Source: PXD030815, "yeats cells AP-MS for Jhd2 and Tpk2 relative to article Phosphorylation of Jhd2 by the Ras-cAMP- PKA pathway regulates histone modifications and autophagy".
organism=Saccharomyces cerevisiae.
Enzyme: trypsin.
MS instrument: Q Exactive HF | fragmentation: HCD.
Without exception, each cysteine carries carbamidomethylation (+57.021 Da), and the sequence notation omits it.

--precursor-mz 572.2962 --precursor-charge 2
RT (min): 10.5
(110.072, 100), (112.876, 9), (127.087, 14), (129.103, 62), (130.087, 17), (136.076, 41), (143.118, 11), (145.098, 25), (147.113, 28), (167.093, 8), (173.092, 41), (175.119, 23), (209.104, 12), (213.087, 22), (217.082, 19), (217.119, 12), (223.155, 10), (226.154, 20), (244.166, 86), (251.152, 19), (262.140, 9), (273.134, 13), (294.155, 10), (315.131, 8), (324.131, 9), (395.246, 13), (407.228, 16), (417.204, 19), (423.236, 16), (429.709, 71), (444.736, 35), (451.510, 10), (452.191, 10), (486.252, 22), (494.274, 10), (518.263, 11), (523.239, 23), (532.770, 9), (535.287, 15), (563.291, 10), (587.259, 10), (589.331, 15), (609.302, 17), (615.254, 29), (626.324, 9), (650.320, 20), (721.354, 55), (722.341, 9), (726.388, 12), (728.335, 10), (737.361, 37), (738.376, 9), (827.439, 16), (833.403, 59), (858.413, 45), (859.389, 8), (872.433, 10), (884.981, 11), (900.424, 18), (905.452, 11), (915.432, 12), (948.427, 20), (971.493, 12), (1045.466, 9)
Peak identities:
m/z 147.113: y1 +K
m/z 244.166: y2 +P
m/z 407.228: y3 +Y
m/z 535.287: y4 +Q
m/z 650.320: y5 +D
m/z 721.354: y6 +A
m/z 858.413: y7 +H
m/z 429.709: y7^2
m/z 971.493: y8 +L
m/z 486.252: y8^2
m/z 173.092: b2 +TA
m/z 423.236: b4 +LH
m/z 494.274: b5 +A
m/z 609.302: b6 +D
m/z 737.361: b7 +Q
m/z 900.424: b8 +Y
m/z 129.103: y1-H2O
m/z 130.087: y1-NH3
m/z 226.154: y2-H2O
m/z 518.263: y4-NH3
m/z 145.098: a2
m/z 872.433: a8
m/z 563.291: parent-H2O^2
m/z 209.104: int HA
m/z 223.155: int LH-CO
m/z 251.152: int LH
m/z 315.131: int ADQ
m/z 324.131: int HAD
m/z 452.191: int HADQ
m/z 110.072: imm H
m/z 136.076: imm Y
Possible identities: {"TALHADQYPK": "90%"}
Modified residues: none; Error: +5.1 ppm; Matched intensity: 63%; Bonds covered: 8 of 9; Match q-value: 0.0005; From protein: Histone demethylase JHD2 (JHD2, P47156); Protein positions: 199-208; Organism: Saccharomyces cerevisiae; Precursor neutral mass: 1142.578 Da